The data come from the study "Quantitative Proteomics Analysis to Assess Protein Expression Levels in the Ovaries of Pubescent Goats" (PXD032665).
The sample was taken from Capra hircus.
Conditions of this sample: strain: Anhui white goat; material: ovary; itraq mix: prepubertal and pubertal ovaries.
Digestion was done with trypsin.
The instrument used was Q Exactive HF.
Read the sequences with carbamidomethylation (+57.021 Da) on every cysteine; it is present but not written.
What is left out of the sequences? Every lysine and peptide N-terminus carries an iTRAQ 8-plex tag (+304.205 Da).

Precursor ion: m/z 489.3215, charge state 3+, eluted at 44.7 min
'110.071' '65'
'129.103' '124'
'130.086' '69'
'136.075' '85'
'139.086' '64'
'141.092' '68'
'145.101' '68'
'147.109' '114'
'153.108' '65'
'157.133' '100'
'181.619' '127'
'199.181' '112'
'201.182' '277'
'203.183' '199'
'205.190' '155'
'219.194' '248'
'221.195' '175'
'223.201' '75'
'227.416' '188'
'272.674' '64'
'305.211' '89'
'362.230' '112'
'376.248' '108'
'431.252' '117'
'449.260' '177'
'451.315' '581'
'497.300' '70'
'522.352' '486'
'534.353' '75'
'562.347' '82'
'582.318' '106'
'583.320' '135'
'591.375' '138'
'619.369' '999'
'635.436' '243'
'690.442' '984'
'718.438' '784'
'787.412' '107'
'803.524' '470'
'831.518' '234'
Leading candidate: GSIGLLLGK
Confidence: probable, 95%
Could also be: none found
Elemental formula: C53[13C]14H120N16[15N]2O17
Calculated mass: 1464.9489 Da
Order taken from the database: L5-G8
Identified fragments: 451.315 is y1 +K, 362.230 is b1 +G, 449.260 is b2 +S, 562.347 is b3 +I, 619.369 is b4 +G, 431.252 is b2-H2O, 534.353 is a3, 591.375 is a4, 305.211 is intact tag